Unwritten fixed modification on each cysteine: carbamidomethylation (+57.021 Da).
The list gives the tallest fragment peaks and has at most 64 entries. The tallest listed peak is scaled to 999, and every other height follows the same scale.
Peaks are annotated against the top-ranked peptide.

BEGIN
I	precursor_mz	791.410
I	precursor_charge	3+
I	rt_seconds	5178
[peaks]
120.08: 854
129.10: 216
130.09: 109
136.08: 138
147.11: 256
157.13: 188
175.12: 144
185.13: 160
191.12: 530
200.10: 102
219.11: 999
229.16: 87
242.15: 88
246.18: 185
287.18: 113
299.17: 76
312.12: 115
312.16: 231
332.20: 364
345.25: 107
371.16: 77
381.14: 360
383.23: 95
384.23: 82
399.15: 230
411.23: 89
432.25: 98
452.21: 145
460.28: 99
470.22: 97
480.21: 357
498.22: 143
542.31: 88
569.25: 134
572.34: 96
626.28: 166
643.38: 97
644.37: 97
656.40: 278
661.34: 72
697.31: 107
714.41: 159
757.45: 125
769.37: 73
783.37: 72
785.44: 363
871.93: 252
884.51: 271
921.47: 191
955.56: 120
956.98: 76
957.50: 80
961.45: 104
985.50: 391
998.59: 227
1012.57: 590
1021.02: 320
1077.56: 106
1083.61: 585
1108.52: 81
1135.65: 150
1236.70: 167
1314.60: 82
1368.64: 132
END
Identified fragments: y1 +K at 147.11, y2 +V at 246.18, y3 +V at 345.25, y4 +D at 460.28, y6 +PV at 656.40, y7 +T at 757.45, y10 +GAL at 998.59, y11 +H at 1135.65, y12 +T at 1236.70, y16++ at 871.93, y17++ +V at 921.47, y19++ +GA at 985.50, y20++ +A at 1021.02, y21++ +L at 1077.56, b2 +FA at 219.11, b3 +L at 332.20, b19++ at 956.98, y1-H2O at 129.10, y1-NH3 at 130.09, y2-NH3 at 229.16, a2 at 191.12, int AL-CO at 157.13, int AL at 185.13, int AGA at 200.10, int LAG at 242.15, int AGAV at 299.17, int PVD at 312.16, int ALTP at 383.23, int PVDV at 411.23, imm F at 120.08
Top hit: FALAGAVCCSVTHGALTPVDVVK
P(correct): 99%
PTMs: only the fixed ones
Molecular formula: C104H170N28O31S2
Calculated monoisotopic mass: 2371.2028 Da

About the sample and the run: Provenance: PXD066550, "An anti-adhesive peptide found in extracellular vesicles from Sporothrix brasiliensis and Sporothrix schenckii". Sample origin: Sporothrix sp. Enzyme: trypsin. Note that the data were acquired on Orbitrap Exploris 480 with HCD fragmentation.